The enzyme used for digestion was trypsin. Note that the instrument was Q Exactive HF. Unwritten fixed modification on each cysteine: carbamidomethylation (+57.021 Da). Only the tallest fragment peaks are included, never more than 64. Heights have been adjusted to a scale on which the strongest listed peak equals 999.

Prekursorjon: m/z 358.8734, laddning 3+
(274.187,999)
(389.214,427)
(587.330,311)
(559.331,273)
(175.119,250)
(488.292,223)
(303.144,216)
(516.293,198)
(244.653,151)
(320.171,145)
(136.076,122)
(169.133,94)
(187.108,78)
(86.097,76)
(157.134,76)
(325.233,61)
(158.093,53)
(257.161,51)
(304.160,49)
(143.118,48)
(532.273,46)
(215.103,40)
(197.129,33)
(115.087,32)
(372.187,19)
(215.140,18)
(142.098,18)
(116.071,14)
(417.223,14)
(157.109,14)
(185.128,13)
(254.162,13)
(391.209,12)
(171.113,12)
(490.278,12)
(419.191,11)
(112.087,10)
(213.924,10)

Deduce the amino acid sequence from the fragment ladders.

Given a precursor m/z of 358.8734 and a charge of 3+, the neutral mass equals 1073.598 Da.

y ladder, starting at 19.018 for water plus a proton, read from the C-terminus:
y1 175.119: +156.101 = R
y2 274.187: +99.068 = V
y3 389.214: +115.027 = D
Gap between the last y ion and the whole peptide (MH+): 685.39 = unidentified residues

Start at 1.007 (a proton) and follow the b series from the N-terminus:
b2 320.171: +319.164 = possibly R + Y (order not shown)
b3 417.223: +97.052 = P
b4 516.293: +99.070 = V
b5 587.330: +71.037 = A

Across the two ladders, b 587.330 to the complement of y 389.214: 99.07 = V

From these steps alone: <gap 319.164>PVAVDVR.

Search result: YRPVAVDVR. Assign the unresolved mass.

319.164 = YR (calculated 319.164)
Total: 1073.598 Da calculated, 1073.598 Da from the precursor.

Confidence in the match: secure
Matched peaks: y1+ (175.12), y2+ (274.19), y3+ (389.21), b2+ (320.17), b3+ (417.22), b4+ (516.29), b5+ (587.33), y1-H2O+ (157.11), y1-NH3+ (158.09), y2-NH3+ (257.16), y3-NH3+ (372.19), b2-NH3+ (303.14), a5+ (559.33), internal-VA-CO (143.12), internal-PV-CO (169.13), internal-VA (171.11), internal-VD-CO (187.11), internal-PV (197.13), internal-VD (215.10), internal-RP (254.16), R-NH3 immonium (112.09), Y immonium (136.08)